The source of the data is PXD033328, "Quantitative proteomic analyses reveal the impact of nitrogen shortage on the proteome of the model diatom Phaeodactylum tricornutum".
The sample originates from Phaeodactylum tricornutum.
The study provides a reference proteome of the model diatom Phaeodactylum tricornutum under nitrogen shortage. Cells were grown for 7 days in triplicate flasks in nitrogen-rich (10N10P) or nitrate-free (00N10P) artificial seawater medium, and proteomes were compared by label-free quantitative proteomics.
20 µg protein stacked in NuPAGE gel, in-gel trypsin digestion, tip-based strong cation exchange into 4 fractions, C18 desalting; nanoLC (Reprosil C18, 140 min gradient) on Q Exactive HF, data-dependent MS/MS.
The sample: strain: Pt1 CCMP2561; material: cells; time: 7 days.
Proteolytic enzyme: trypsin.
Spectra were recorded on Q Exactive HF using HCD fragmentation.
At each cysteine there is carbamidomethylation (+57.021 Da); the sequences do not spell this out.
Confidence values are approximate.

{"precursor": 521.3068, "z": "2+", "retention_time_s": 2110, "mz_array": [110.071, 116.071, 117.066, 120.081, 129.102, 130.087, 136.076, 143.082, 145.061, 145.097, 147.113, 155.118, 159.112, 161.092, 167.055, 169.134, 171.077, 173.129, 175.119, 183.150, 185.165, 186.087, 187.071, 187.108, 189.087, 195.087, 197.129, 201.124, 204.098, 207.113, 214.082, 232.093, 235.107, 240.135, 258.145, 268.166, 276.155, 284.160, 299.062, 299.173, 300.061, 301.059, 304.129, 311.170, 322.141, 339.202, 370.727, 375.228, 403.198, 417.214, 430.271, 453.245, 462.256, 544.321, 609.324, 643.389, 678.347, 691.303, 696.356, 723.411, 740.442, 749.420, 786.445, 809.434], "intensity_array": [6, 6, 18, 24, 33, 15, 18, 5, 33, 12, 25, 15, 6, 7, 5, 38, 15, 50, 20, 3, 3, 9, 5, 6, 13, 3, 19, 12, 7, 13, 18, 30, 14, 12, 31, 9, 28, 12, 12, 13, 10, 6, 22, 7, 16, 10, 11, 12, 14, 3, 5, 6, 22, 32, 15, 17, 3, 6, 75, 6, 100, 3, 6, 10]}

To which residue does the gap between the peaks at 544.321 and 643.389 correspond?
Taking the difference yields 99.068, in agreement with valine (V), residue mass 99.068.

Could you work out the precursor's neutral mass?
Taking the proton mass 1.00728 off the m/z and then multiplying by 2 gives 1040.599 Da.

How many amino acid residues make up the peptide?
The peptide has 10 residues.

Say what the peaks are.
ion	m/z
y1	175.119
y5	544.321
y6	643.389
y7	740.442
y7(2+)	370.727
b2	189.087
y7-NH3	723.411
b2-H2O	171.077
b3-H2O	284.160
a2	161.092
internal PVN	311.170
internal PVNAA	453.245

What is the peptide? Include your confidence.
STIPVNAALR
Match probability: 99%
Likely interfering peptide: SGSISFSVEK, 2+, precursor 520.77. Ions: b2 145.061, y1 147.113, b3 232.093, y2 276.155, y4 462.256, y5 609.324, y6 696.356